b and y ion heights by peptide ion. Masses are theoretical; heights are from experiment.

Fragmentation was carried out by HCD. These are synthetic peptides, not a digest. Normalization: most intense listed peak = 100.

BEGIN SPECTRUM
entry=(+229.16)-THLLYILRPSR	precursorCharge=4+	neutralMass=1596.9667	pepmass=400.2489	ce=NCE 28
peak|mass/charge|Abundance [%]|Annotation
1|175.119|5.0|y1
2|234.642|20.0|b2(2+)
3|291.184|14.0|b3(2+)
4|314.698|3.0|y5(2+)
5|331.218|12.0|b1
6|347.726|6.0|b4(2+)
7|359.204|10.0|y3
8|371.240|13.0|y6(2+)
9|423.259|2.0|y10(3+)
10|429.258|4.0|b5(2+)
11|452.772|92.0|y7(2+)
12|468.277|79.0|b2
13|509.314|100.0|y8(2+)
14|565.856|25.0|y9(2+)
15|581.361|11.0|b3
16|628.389|1.0|y5
17|694.445|1.0|b4
END SPECTRUM

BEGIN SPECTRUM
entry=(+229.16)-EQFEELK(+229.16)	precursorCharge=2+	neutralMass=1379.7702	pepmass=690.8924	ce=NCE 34
peak|mass/charge|Abundance [%]|Annotation
1|359.213|100.0|b1
2|376.276|83.3|y1
3|487.271|66.7|b2
4|489.360|66.7|y2
5|618.402|50.0|y3
6|634.340|33.3|b3
7|747.445|33.3|y4
8|763.382|50.0|b4
9|892.425|66.7|b5
10|894.513|33.3|y5
11|1005.509|33.3|b6
12|1022.572|33.3|y6
END SPECTRUM

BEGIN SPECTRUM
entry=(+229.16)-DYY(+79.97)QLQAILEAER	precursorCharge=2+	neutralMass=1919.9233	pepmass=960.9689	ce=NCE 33
peak|mass/charge|Abundance [%]|Annotation
1|175.119|75.0|y1
2|304.162|11.0|y2
3|345.197|100.0|b1
4|375.199|58.0|y3
5|504.241|16.0|y4
6|508.260|25.0|b2
7|617.325|45.0|y5
8|730.409|30.0|y6
9|751.290|21.0|b3
10|801.446|43.0|y7
11|879.349|47.0|b4
12|929.505|34.0|y8
13|992.433|32.0|b5
14|1042.589|22.0|y9
15|1120.491|33.0|b6
16|1170.648|17.0|y10
17|1191.528|44.0|b7
18|1304.613|38.0|b8
19|1417.697|13.0|b9
20|1576.741|43.0|y12
21|1746.819|20.0|b12
END SPECTRUM

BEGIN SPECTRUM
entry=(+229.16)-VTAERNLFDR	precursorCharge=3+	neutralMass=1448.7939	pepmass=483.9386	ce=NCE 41
peak|mass/charge|Abundance [%]|Annotation
1|175.119|100.0|y1
2|290.146|12.0|y2
3|329.239|22.0|b1
4|393.737|15.0|b5(2+)
5|410.725|15.0|y6(2+)
6|430.286|29.0|b2
7|437.214|23.0|y3
8|450.759|28.0|b6(2+)
9|475.246|2.0|y7(2+)
10|501.323|30.0|b3
11|507.301|12.0|b7(2+)
12|510.765|3.0|y8(2+)
13|550.298|17.0|y4
14|561.289|11.0|y9(2+)
15|580.835|6.0|b8(2+)
16|630.366|18.0|b4
17|638.348|22.0|b9(2+)
18|664.341|21.0|y5
19|1121.570|3.0|y9
END SPECTRUM

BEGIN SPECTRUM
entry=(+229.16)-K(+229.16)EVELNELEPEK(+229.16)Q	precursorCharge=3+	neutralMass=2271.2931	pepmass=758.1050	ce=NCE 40
peak|mass/charge|Abundance [%]|Annotation
1|147.076|3.0|y1
2|294.218|5.0|b1(2+)
3|358.739|39.0|b2(2+)
4|365.718|15.0|y4(2+)
5|408.273|20.0|b3(2+)
6|472.794|79.0|b4(2+)
7|504.334|35.0|y2
8|529.337|35.0|b5(2+)
9|586.358|66.0|b6(2+)
10|633.377|15.0|y3
11|650.879|68.0|b7(2+)
12|707.421|12.0|b8(2+)
13|716.471|11.0|b2
14|730.430|100.0|y4
15|771.943|7.0|b9(2+)
16|815.539|8.0|b3
17|859.472|15.0|y5
18|944.582|14.0|b4
19|972.556|7.0|y6
20|1057.666|4.0|b5
21|1101.599|3.0|y7
22|1171.709|7.0|b6
23|1215.642|3.0|y8
24|1300.751|6.0|b7
25|1542.878|3.0|b9
END SPECTRUM

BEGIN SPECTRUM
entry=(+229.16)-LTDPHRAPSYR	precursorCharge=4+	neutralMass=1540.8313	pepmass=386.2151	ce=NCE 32
peak|mass/charge|Abundance [%]|Annotation
1|175.119|17.0|y1
2|261.637|1.0|y4(2+)
3|296.160|7.0|y7(3+)
4|328.510|22.0|y8(3+)
5|338.182|3.0|y2
6|343.254|12.0|b1
7|375.206|15.0|y6(2+)
8|425.214|7.0|y3
9|443.736|100.0|y7(2+)
10|444.302|9.0|b2
11|492.262|13.0|y8(2+)
12|522.267|10.0|y4
13|559.329|65.0|b3
14|593.304|12.0|y5
15|684.367|3.0|b10(2+)
END SPECTRUM

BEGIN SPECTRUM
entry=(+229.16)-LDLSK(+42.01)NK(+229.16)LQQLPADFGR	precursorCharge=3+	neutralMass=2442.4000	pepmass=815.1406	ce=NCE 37
peak|mass/charge|Abundance [%]|Annotation
1|175.119|16.0|y1
2|232.140|5.0|y2
3|343.254|13.0|b1
4|379.209|100.0|y3
5|458.281|39.0|b2
6|494.236|5.0|y4
7|565.273|2.0|y5
8|571.365|7.0|b3
9|650.405|20.0|b7(2+)
10|658.397|6.0|b4
11|662.326|34.0|y6
12|706.948|14.0|b8(2+)
13|751.438|3.0|y11(2+)
14|770.977|21.0|b9(2+)
15|775.410|9.0|y7
16|808.460|3.0|y12(2+)
17|828.503|5.0|b5
18|835.006|27.0|b10(2+)
19|891.548|12.0|b11(2+)
20|893.512|1.0|y13(2+)
21|903.468|5.0|y8
22|937.028|2.0|y14(2+)
23|942.546|4.0|b6
24|993.570|5.0|y15(2+)
25|1031.527|8.0|y9
26|1033.107|9.0|b14(2+)
27|1051.084|4.0|y16(2+)
28|1135.151|4.0|b16(2+)
END SPECTRUM

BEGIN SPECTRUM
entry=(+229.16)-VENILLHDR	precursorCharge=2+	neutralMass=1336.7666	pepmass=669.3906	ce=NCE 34
peak|mass/charge|Abundance [%]|Annotation
1|175.119|100.0|y1
2|290.146|8.0|y2
3|329.239|25.0|b1
4|427.205|11.0|y3
5|458.281|22.0|b2
6|524.821|7.0|b7(2+)
7|540.289|11.0|y4
8|572.324|20.0|b3
9|582.335|12.0|b8(2+)
10|653.373|10.0|y5
11|685.408|35.0|b4
12|766.457|8.0|y6
13|798.492|51.0|b5
14|880.500|17.0|y7
15|911.576|41.0|b6
16|1009.543|25.0|y8
17|1048.635|4.0|b7
18|1163.662|44.0|b8
END SPECTRUM

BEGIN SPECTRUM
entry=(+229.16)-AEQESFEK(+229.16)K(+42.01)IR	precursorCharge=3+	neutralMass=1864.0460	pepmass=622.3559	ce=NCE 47
peak|mass/charge|Abundance [%]|Annotation
1|175.119|100.0|y1
2|288.203|15.0|y2
3|301.207|77.0|b1
4|408.287|13.0|y4(2+)
5|430.250|86.0|b2
6|458.309|21.0|y3
7|558.308|68.0|b3
8|589.858|8.0|y7(2+)
9|687.351|53.0|b4
10|704.380|12.0|b8(2+)
11|774.383|36.0|b5
12|815.566|8.0|y4
13|921.452|13.0|b6
14|944.609|7.0|y5
15|1050.494|19.0|b7
16|1091.677|7.0|y6
17|1178.709|6.0|y7
END SPECTRUM

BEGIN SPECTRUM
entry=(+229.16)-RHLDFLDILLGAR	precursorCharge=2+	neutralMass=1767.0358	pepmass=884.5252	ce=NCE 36
peak|mass/charge|Abundance [%]|Annotation
1|175.119|39.0|y1
2|246.156|4.0|y2
3|303.178|9.0|y3
4|386.271|34.0|b1
5|416.262|6.0|y4
6|506.301|12.0|b6(2+)
7|523.330|5.0|b2
8|529.346|7.0|y5
9|563.814|59.0|b7(2+)
10|620.356|30.0|b8(2+)
11|636.414|8.0|b3
12|642.430|100.0|y6
13|676.898|23.0|b9(2+)
14|733.440|8.0|b10(2+)
15|751.441|83.0|b4
16|757.457|33.0|y7
17|761.951|10.0|b11(2+)
18|797.469|10.0|b12(2+)
19|898.510|5.0|b5
20|1017.609|83.0|y9
21|1126.621|62.0|b7
22|1132.636|14.0|y10
23|1239.705|5.0|b8
24|1245.720|13.0|y11
25|1352.789|7.0|b9
26|1382.779|39.0|y12
27|1593.931|11.0|b12
END SPECTRUM

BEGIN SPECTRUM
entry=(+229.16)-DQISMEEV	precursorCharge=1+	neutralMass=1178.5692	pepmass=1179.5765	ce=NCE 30
peak|mass/charge|Abundance [%]|Annotation
1|345.197|57.0|b1
2|473.256|100.0|b2
3|586.340|97.0|b3
4|673.372|79.0|b4
5|804.412|50.0|b5
6|835.387|1.0|y7
7|933.455|81.0|b6
8|1062.497|71.0|b7
END SPECTRUM

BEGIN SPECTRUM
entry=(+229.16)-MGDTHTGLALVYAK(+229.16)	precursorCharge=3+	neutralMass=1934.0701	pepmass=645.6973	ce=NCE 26
peak|mass/charge|Abundance [%]|Annotation
1|376.276|16.0|y1
2|386.186|7.0|b5(2+)
3|436.710|11.0|b6(2+)
4|447.313|30.0|y2
5|465.221|24.0|b7(2+)
6|521.763|39.0|b8(2+)
7|533.259|15.0|b3
8|557.282|100.0|b9(2+)
9|610.376|78.0|y3
10|613.824|64.0|b10(2+)
11|634.307|4.0|b4
12|663.358|33.0|b11(2+)
13|701.916|3.0|y11(2+)
14|709.445|44.0|y4
15|744.890|7.0|b12(2+)
16|771.366|7.0|b5
17|780.408|3.0|b13(2+)
18|822.529|22.0|y5
19|872.413|1.0|b6
20|893.566|15.0|y6
21|1006.650|2.0|y7
22|1042.519|1.0|b8
23|1063.671|5.0|y8
24|1113.556|1.0|b9
25|1164.719|2.0|y9
END SPECTRUM